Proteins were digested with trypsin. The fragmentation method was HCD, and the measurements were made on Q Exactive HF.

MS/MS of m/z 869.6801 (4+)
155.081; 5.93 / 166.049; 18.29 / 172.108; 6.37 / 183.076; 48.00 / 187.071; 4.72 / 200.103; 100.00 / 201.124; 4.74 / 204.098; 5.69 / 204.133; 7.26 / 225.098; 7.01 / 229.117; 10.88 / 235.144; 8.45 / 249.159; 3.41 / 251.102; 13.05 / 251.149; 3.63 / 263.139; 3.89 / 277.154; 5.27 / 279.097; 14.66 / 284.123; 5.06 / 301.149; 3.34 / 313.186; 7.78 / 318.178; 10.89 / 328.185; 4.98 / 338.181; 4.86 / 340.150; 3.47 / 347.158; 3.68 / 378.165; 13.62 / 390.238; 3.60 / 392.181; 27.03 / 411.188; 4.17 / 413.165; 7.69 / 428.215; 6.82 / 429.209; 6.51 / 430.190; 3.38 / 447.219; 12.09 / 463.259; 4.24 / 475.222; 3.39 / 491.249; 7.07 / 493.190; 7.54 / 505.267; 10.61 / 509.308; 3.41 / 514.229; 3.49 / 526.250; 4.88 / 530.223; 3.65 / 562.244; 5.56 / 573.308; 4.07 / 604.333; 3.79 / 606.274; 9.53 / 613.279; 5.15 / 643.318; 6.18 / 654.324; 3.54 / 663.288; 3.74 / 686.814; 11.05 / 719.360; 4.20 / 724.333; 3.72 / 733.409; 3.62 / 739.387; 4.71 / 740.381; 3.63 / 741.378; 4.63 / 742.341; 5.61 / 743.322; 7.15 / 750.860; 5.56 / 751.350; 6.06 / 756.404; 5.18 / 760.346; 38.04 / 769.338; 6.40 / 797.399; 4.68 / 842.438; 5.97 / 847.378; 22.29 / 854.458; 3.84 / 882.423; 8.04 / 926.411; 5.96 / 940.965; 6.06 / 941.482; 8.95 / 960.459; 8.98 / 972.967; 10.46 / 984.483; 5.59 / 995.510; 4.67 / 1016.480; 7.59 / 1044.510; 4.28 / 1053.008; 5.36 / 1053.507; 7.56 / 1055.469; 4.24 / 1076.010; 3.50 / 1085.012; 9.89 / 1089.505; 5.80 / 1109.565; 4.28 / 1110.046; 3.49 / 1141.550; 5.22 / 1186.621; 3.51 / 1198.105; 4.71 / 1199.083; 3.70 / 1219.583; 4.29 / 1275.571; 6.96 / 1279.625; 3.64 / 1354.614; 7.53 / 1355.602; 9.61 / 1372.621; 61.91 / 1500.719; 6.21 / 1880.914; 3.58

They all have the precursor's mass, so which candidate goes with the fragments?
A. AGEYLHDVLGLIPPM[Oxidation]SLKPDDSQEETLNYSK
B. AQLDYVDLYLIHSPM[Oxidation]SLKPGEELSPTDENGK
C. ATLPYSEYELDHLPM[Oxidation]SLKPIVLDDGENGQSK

The answer is B, AQLDYVDLYLIHSPM[Oxidation]SLKPGEELSPTDENGK. Matches among the b and y ions: 0 for A, 24 for B and 1 for C.

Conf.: very high
Matched peaks:
* 155.08 = PG internal
* 172.11 = a(2)
* 183.08 = b(2)-NH3
* 187.07 = GE internal
* 200.10 = b(2)
* 201.12 = SL internal
* 204.13 = y(2)
* 225.10 = HS internal
* 229.12 = LD internal
* 235.14 = YV-CO internal
* 249.16 = LY-CO internal
* 251.10 = DY-CO internal
* 251.15 = IH internal
* 263.14 = YV internal
* 277.15 = LY internal
* 279.10 = DY internal
* 284.12 = PGE internal
* 301.15 = y(3)-NH3
* 313.19 = b(3)
* 318.18 = y(3)
* 328.19 = VDL internal
* 338.18 = IHS internal
* 378.17 = DYV internal
* 390.24 = LYL internal
* 392.18 = LDY internal
* 411.19 = b(4)-NH3
* 413.17 = PGEE internal
* 428.22 = b(4)
* 429.21 = y(4)-H2O
* 430.19 = y(4)-NH3
* 447.22 = y(4)
* 491.25 = LDYV internal
* 493.19 = DYVD internal
* 505.27 = DLYL internal
* 526.25 = PGEEL internal
* 562.24 = y(5)
* 573.31 = PM[Oxidation]SLK internal
* 613.28 = PGEELS internal
* 663.29 = y(6)
* 686.81 = y(13)++
* 742.34 = y(7)-H2O
* 743.32 = y(7)-NH3
* 750.86 = y(14)++
* 760.35 = y(7)
* 847.38 = y(8)
* 940.97 = y(18)-CH4SO++
* 960.46 = y(9)
* 972.97 = y(18)++
* 984.48 = y(19)-CH4SO++
* 1016.48 = y(19)++
* 1053.01 = y(20)-CH4SO++
* 1053.51 = b(28)+++
* 1076.01 = y(20)-H2O++
* 1085.01 = y(20)++
* 1089.51 = y(10)
* 1141.55 = y(21)++
* 1198.11 = y(22)++
* 1275.57 = y(12)
* 1279.63 = y(23)++
* 1354.61 = y(13)-H2O
* 1355.60 = y(13)-NH3
* 1372.62 = y(13)
* 1500.72 = y(14)
* 1880.91 = y(18)-CH4SO